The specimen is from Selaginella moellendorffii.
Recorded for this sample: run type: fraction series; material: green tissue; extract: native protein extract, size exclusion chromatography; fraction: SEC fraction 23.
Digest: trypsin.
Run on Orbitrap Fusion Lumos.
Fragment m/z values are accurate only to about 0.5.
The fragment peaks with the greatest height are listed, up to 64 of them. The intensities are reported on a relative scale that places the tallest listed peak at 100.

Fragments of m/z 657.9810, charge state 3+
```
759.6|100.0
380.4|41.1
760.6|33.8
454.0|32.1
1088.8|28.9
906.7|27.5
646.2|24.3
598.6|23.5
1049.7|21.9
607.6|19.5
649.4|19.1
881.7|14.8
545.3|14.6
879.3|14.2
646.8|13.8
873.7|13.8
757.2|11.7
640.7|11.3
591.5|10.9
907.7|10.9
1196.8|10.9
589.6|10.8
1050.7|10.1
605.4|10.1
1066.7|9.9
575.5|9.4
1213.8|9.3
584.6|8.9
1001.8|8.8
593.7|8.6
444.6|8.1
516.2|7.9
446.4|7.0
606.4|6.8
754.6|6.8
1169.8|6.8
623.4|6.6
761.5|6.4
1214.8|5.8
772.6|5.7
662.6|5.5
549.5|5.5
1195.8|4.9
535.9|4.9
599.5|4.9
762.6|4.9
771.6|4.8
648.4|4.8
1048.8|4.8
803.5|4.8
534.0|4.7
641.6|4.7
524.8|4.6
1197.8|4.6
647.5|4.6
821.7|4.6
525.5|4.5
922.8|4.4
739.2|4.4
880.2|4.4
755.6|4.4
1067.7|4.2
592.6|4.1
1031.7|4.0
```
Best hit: QSDEYKESVFPSEVTAR
Posterior probability: 0.99
PTMs: none; Calculated monoisotopic mass: 1970.9222 Da; Precursor mass error: -0.5 ppm; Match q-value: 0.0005; Residues whose order the peaks leave open: K6-V9, V14-R17
Interpreted peaks:
  446.4 y4
  575.5 y5
  662.6 y6
  759.6 y7
  380.4 y7^2
  906.7 y8
  454.0 y8^2
  757.2 y13^2
  821.7 y14^2
  879.3 y15^2
  922.8 y16^2
  623.4 b5
  1066.7 b9
  534.0 b9^2
  1213.8 b10
  607.6 b10^2
  605.4 b5-H2O
  1195.8 b10-H2O
  598.6 b10-H2O^2
  760.6 y7 13C
  907.7 y8 13C
  1067.7 b9 13C
  1214.8 b10 13C